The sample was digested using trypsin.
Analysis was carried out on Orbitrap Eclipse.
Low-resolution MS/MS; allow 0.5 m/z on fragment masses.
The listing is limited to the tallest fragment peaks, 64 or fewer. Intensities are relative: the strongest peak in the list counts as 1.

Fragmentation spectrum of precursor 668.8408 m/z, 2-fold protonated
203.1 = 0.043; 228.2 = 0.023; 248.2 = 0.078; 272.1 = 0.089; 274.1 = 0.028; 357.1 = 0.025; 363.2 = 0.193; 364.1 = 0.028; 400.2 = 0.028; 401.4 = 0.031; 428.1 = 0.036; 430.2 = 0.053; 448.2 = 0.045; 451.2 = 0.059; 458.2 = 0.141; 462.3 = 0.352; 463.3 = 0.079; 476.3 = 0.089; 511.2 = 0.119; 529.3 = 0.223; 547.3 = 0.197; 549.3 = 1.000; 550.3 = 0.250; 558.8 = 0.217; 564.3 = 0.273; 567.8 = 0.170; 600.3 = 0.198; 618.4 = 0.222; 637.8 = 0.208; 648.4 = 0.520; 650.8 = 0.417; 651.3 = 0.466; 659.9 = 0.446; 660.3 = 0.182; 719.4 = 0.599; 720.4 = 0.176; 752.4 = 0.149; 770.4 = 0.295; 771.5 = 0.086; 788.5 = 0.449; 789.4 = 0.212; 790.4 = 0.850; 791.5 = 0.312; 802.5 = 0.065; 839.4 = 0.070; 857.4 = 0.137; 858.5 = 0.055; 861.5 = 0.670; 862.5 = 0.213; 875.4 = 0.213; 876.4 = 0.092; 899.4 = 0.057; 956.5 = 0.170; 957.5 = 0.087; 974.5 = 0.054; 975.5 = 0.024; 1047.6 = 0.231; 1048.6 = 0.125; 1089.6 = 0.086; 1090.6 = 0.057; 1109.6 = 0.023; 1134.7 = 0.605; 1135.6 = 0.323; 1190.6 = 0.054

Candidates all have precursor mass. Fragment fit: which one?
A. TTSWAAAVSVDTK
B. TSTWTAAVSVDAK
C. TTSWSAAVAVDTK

Candidate A, TTSWAAAVSVDTK. Matching b and y ions: 20 for A, 7 for B and 14 for C.

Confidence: secure, 99%
What each peak is: y2 248.2, y3 363.2, y4 462.3, y5 549.3, y6 648.4, y7 719.4, y8 790.4, y9 861.5, y10 1047.6, y11 1134.7, y11 2+ 567.8, b2 203.1, b4 476.3, b5 547.3, b8 788.5, b9 875.4, b10 974.5, b11 1089.6, b12 1190.6, y11-H2O 2+ 558.8, b3-H2O 272.1, b4-H2O 458.2, b5-H2O 529.3, b6-H2O 600.3, b8-H2O 770.4, b9-H2O 857.4, b10-H2O 956.5, a4 448.2, b6 or y12 2+ 618.4, precursor-H2O 2+ 659.9, y3 isotope 364.1, y4 isotope 463.3, y5 isotope 550.3, y7 isotope 720.4, b8-H2O isotope 771.5, b8 isotope 789.4, y8 isotope 791.5, y9 isotope 862.5, b9 isotope 876.4, b10-H2O isotope 957.5, b10 isotope 975.5, y10 isotope 1048.6, b11 isotope 1090.6, y11 isotope 1135.6